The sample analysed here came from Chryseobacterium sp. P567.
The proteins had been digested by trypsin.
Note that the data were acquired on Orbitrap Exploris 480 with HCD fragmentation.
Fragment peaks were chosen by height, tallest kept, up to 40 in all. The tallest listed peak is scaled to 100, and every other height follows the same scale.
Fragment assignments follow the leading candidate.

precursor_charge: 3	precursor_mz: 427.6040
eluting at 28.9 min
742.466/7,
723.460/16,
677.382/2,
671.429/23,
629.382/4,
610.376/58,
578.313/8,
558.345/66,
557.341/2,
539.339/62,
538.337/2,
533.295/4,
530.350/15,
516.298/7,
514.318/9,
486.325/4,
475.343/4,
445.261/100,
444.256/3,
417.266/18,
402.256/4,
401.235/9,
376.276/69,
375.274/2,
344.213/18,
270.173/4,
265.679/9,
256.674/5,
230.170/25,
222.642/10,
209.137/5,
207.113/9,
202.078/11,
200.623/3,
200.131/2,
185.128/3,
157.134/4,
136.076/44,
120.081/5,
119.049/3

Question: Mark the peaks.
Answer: 376.276 is y1; 539.339 is y2; 270.173 is y2++; 610.376 is y3; 723.460 is y4; 344.213 is b1; 445.261 is b2; 558.345 is b3; 671.429 is b4; 742.466 is b5; 417.266 is a2; 530.350 is a3; 157.134 is internal IA-CO; 185.128 is internal IA; 136.076 is imm. Y; 230.170 is cleaved tag

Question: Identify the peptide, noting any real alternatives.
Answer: (+229.16)-NTIIAYK(+229.16), 99%